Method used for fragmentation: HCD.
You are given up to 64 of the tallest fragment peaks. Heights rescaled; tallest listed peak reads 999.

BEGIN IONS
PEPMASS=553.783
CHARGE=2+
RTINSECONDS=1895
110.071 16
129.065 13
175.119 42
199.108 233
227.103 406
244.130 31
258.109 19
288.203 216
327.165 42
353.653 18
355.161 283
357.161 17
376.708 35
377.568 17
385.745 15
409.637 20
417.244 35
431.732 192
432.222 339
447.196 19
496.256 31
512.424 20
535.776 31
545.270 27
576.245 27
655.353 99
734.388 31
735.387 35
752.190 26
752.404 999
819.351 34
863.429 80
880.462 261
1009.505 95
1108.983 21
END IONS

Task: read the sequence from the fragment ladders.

The precursor has m/z 553.783 and charge 2+, which gives a neutral mass of 1105.551 Da.

y series, read from the C-terminus, starting from water plus a proton (19.018):
y1 175.119: +156.101 = R
y2 288.203: +113.084 = L/I
y3 417.244: +129.041 = E
y5 655.353: +238.109 = possibly H + T (order not shown)
y6 752.404: +97.051 = P
y7 880.462: +128.058 = Q
y8 1009.505: +129.043 = E
Delta mass, final y ion to intact peptide (MH+): 97.05 = P

b ladder (N-terminus first), start = proton (1.007):
b2 227.103: +226.096 = possibly E + P (order not shown)
b3 355.161: +128.058 = Q

The steps fix PEQP[gap 238.109]ELR, where a mass stands for residues that they leave open. Mass does not tell L from I, so L stands for either.

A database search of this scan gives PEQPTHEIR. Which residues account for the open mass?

238.109 Da is TH, whose residues add up to 238.107.
Its calculated mass is 1105.552 Da, and the precursor gives 1105.551.

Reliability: 0.99
Peak assignments:
- y(1), 175.12
- y(2), 288.20
- y(3), 417.24
- y(5), 655.35
- y(6), 752.40
- y(6)++, 376.71
- y(7), 880.46
- y(8), 1009.51
- b(2), 227.10
- b(3), 355.16
- y(6)-H2O, 734.39
- y(7)-NH3, 863.43
- y(7)-H2O++, 431.73
- y(7)-NH3++, 432.22
- y(8)-H2O++, 496.26
- a(2), 199.11
- a(3), 327.17
- parent-NH3++, 545.27
- EQ internal, 258.11
- imm(H), 110.07